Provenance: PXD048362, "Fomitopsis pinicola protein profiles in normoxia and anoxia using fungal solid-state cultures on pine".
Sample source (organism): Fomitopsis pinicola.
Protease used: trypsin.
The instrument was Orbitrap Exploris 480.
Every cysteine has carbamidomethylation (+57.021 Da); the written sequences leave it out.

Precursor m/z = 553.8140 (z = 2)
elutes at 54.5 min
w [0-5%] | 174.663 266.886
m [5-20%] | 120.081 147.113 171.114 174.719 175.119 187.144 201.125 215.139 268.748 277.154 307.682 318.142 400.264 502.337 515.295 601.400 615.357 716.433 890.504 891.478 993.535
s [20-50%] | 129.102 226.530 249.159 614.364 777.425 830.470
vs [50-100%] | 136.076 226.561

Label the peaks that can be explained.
[(175.12, "y(1)+ +R"), (502.34, "y(4)+ +ITL"), (601.40, "y(5)+ +V"), (716.43, "y(6)+ +D"), (830.47, "y(7)+ +N"), (993.54, "y(8)+ +Y"), (277.15, "b(2)+ +IY"), (249.16, "a(2)+"), (136.08, "Imm-Y")]

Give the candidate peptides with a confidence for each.
IYNDVITLR (0.99)
Probable co-eluting peptide: GLKDDLELYVDRPK (3+, m/z 554.30): y(1)+ 147.11, b(2)+ 171.11, y(3)+ 400.26, y(4)+ 515.30, y(5)+ 614.36, y(6)+ 777.43, y(7)+ 890.50